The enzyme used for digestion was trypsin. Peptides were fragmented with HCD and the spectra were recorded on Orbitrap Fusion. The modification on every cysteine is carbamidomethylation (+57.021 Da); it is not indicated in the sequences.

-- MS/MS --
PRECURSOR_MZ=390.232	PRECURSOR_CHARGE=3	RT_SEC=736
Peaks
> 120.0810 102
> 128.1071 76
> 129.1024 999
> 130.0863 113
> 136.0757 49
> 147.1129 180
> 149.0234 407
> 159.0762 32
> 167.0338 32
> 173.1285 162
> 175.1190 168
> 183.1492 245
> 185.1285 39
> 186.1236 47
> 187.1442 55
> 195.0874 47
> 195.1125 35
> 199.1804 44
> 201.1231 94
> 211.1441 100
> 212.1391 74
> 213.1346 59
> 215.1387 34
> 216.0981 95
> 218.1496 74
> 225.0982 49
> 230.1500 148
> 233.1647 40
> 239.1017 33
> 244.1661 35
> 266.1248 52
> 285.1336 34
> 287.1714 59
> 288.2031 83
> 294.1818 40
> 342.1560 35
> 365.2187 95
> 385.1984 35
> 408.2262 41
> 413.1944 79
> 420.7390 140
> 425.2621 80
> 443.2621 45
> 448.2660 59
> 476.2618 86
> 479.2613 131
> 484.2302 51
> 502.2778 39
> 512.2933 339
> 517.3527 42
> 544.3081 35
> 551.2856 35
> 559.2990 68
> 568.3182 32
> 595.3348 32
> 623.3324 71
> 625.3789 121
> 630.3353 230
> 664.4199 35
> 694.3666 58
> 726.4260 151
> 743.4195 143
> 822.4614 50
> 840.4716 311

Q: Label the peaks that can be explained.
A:
y(1) 147.1129
y(2) 218.1496
y(3) 365.2187
y(4) 502.2778
y(5) 559.2990
y(6) 630.3353
y(7) 743.4195
y(8) 840.4716
y(8)++ 420.7390
b(2) 201.1231
y(1)-H2O 129.1024
y(1)-NH3 130.0863
a(2) 173.1285
int AGH 266.1248
int GHF 342.1560
int AGHF 413.1944
int PLAGH 476.2618
int PLAGHF 623.3324
Imm-F 120.0810

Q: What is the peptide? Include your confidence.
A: VTKPLAGHFAK
Reliability: 99%

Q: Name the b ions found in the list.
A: b2.